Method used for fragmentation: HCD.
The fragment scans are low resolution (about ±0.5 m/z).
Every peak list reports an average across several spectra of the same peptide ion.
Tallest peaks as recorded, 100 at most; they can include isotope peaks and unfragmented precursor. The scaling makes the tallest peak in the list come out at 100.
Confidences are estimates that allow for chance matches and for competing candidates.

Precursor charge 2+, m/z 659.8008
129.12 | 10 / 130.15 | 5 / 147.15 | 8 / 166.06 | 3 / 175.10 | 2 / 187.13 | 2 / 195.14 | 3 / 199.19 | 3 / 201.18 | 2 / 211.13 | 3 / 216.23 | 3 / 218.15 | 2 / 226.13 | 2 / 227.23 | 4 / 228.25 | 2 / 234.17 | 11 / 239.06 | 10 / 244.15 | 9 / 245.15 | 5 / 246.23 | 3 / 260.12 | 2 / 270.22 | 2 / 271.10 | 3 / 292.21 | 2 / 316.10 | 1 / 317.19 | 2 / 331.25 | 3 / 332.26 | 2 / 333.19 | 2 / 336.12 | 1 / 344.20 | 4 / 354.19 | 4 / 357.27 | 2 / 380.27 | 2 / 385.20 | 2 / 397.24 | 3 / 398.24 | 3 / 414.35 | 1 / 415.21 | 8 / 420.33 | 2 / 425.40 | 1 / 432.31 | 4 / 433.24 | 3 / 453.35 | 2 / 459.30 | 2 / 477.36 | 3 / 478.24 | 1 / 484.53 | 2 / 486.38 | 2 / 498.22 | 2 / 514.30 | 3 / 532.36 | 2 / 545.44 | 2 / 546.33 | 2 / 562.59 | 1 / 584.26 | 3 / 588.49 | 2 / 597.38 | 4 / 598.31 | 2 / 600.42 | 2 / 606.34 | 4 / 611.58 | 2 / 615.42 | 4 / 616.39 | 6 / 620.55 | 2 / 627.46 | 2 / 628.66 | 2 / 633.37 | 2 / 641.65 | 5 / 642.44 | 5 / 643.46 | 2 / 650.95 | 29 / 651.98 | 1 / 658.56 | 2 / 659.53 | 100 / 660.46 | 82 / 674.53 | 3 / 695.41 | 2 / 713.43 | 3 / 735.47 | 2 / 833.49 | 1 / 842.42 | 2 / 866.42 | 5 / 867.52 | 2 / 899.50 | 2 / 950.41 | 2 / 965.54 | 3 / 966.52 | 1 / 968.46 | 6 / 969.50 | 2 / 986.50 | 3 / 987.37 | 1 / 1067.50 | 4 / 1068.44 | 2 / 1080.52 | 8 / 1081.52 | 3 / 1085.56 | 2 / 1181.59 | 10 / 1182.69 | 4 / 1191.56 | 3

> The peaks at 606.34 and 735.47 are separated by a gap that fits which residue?
The residue mass of glutamate (E) is 129.04, which matches the gap of 129.13.

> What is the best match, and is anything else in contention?
HTDVMEEGSVSK
Certainty: confident

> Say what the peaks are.
precursor-H2O++ at 650.95, y2+ at 234.17, y1-H2O+ at 129.12, y11+ at 1181.59, b2+ at 239.06, y10+ at 1080.52, y1+ at 147.15, b9-H2O+ at 968.46, y8+ at 866.42, b3+ at 354.19, b10-H2O+ at 1067.50, y6+ at 606.34, y11+ M+1 at 1182.69, y5+ at 477.36, y9+ at 965.54, b9+ at 986.50, y2-H2O+ at 216.23, b6+ at 713.43, y10+ M+1 at 1081.52, a2+ at 211.13, b5+ at 584.26, b4+ at 453.35, y3+ at 333.19, y7+ at 735.47, b9-H2O+ M+1 at 969.50, b8+ at 899.50, b10+ at 1085.56, b7+ at 842.42, y5-H2O+ at 459.30, y8+ M+1 at 867.52, y4+ at 420.33, b10-H2O+ M+1 at 1068.44, b3-H2O+ at 336.12, b9+ M+1 at 987.37, y9+ M+1 at 966.52

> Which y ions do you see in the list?
y1, y2, y3, y4, y5, y6, y7, y8, y9, y10 and y11.

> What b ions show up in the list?
b2, b3, b4, b5, b6, b7, b8, b9 and b10.

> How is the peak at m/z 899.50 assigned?
It is b8+ at m/z 899.50: the first 8 residues (HTDVMEEG), charge 1+.